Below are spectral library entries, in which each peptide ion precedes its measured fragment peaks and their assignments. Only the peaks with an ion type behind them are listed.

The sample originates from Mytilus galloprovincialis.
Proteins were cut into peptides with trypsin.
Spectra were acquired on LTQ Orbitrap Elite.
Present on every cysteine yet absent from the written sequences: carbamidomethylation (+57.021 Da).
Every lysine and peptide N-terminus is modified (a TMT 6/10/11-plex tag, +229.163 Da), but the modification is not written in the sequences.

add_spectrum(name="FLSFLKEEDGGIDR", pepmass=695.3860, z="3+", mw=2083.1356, mzs=np.array([890.381,837.501,761.338,724.420,706.411,632.297,577.356,517.272,500.243,490.321,377.239,349.244,348.190,273.119,230.170,175.119,158.092,120.081,112.087]), intensities=np.array([14,12,6,17,11,15,30,97,6,15,33,22,7,17,100,76,12,28,7]), ann=["y8","b5","y7","b4","b4-H2O","y6","b3","y5","y5-NH3","b2","b1","a1","int. LSF","y2-NH3","intact tag","y1","y1-NH3","immonium F","immonium R-NH3"])
Probability: 99%

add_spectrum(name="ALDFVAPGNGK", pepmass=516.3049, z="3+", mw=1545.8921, mzs=np.array([846.490,775.455,772.448,747.458,701.416,676.386,648.394,604.361,587.336,547.339,529.318,433.299,376.276,301.208,230.170,120.081]), intensities=np.array([18,19,7,9,24,53,15,48,7,17,100,13,18,15,62,17]), ann=["b6","b5","y6","a5","y5","b4","a4","y4","y4-NH3","y3","b3","y2","y1","b1","intact tag","immonium F"])
Probability: 99%

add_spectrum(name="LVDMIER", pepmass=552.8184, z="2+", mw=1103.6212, mzs=np.array([1104.629,801.475,773.480,762.383,688.391,663.314,660.396,646.286,557.350,548.287,531.262,459.227,442.323,417.246,400.219,360.160,346.143,343.254,315.260,304.162,287.135,230.170,175.119,158.092,112.087,104.052]), intensities=np.array([17,5,4,13,39,11,7,4,100,49,3,3,10,4,7,3,6,19,12,7,12,46,61,9,4,9]), ann=["prec","b5","a5","y6","b4","y5","a4","y5-NH3","b3","y4","y4-NH3","int. VDMI","b2","y3","y3-NH3","int. DMI","int. VDM","b1","a1","y2","y2-NH3","intact tag","y1","y1-NH3","immonium R-NH3","immonium M"])
Probability: 99%